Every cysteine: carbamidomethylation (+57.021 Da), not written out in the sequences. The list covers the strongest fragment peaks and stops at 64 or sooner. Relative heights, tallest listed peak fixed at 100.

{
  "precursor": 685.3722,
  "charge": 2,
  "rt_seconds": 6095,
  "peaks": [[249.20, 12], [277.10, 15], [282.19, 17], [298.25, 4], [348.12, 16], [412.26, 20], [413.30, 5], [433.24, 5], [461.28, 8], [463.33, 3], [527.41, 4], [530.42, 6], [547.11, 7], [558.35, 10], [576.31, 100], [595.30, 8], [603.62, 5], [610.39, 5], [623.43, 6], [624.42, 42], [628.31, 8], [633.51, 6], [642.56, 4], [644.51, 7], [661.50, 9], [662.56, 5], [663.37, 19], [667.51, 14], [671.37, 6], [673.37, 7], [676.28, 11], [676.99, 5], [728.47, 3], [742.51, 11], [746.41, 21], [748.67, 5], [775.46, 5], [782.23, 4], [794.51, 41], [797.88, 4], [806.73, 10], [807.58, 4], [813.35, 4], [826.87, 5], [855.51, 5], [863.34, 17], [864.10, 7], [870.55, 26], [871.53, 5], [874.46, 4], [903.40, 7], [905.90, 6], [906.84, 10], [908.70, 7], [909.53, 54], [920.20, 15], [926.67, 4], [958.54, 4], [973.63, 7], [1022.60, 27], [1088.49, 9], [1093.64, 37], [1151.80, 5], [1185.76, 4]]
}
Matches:
  YLALDLGPDNIR(+10) (prob. 99%)
Elemental formula: C55[13C]6H98N12[15N]4O19
Precursor error: +1.6 ppm
Explained intensity: 60%
Cleavages seen: 9 of 11
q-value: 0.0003
Protein match: Enoyl-[acyl-carrier-protein] reductase [NADPH] (NWMN_0881, A0A0H3K7V7)
Location: 173-184
Taxon: Staphylococcus aureus
Measured neutral mass: 1368.730 Da
Residues the ladder does not order: Y1-L2, L6-G7
Peak annotations:
* 298.25 = y2
* 412.26 = y3
* 527.41 = y4
* 624.42 = y5
* 794.51 = y7
* 909.53 = y8
* 1022.60 = y9
* 1093.64 = y10
* 277.10 = b2
* 348.12 = b3
* 461.28 = b4
* 576.31 = b5
* 746.41 = b7
* 958.54 = b9
* 1185.76 = b11
* 663.37 = y6-H2O
* 558.35 = b5-H2O
* 671.37 = b6-H2O
* 728.47 = b7-H2O
* 249.20 = a2
* 433.24 = a4
* 676.28 = prec-H2O 2+
* 413.30 = y3 iso1

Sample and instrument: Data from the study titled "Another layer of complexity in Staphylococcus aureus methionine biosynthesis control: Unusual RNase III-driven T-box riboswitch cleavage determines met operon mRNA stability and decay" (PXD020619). Organism of origin: Staphylococcus aureus subsp. aureus str. Newman. Digestion was done with trypsin. Ions fragmented via CID. Fragment masses are of low resolution, good to about 0.5 m/z.